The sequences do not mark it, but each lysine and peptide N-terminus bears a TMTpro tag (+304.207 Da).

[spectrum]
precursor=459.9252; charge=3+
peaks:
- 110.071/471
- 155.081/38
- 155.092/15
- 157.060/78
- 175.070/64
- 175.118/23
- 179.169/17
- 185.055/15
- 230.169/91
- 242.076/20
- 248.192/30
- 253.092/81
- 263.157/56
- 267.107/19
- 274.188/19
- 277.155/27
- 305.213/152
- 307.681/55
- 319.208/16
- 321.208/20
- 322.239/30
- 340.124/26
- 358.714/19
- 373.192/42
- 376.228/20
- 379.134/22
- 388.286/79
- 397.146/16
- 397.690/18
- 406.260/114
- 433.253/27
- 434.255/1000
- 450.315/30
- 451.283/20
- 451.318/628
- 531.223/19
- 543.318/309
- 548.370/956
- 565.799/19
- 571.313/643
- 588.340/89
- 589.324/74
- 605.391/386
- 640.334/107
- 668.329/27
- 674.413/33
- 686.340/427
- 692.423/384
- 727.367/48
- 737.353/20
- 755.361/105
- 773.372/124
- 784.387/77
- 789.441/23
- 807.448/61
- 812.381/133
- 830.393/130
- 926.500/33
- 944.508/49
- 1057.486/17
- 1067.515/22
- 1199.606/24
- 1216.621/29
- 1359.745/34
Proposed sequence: EHN(+0.98)SGPK
Confidence: high
Mods: deamidation on N3
Formula: C47[13C]14H98N12[15N]4O19
Calculated mass: 1376.7545 Da
Precursor error: -0.5 ppm
Bond coverage: 6 of 6
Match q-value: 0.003
Taxon: Mus musculus
Observed mass: 1376.754 Da
Residues the ladder does not order: none
Fragment annotation: 451.318 -> y1+, 548.370 -> y2+, 605.391 -> y3+, 692.423 -> y4+, 807.448 -> y5+, 944.508 -> y6+, 434.255 -> b1+, 571.313 -> b2+, 686.340 -> b3+, 773.372 -> b4+, 830.393 -> b5+, 674.413 -> y4-H2O+, 789.441 -> y5-H2O+, 926.500 -> y6-H2O+, 277.155 -> b2-H2O++, 668.329 -> b3-H2O+, 755.361 -> b4-H2O+, 812.381 -> b5-H2O+, 406.260 -> a1+, 543.318 -> a2+, 155.081 -> internal GP, 253.092 -> internal HN(+0.98), 340.124 -> internal HN(+0.98)S, 397.146 -> internal HN(+0.98)SG, 110.071 -> Imm-H, 305.213 -> tag ion

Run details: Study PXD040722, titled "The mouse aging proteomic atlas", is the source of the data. This one is from Mus musculus. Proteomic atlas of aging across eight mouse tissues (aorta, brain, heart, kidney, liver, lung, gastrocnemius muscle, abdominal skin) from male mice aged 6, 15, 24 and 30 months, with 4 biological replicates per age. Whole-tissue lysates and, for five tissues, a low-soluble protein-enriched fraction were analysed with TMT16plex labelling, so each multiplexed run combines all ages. Recorded for this sample: strain: C57BL/6J; genotype: wild type; mixed in run: ages 6, 15, 24 and 30 months. Protease used: trypsin. Data were collected on Orbitrap Fusion Lumos.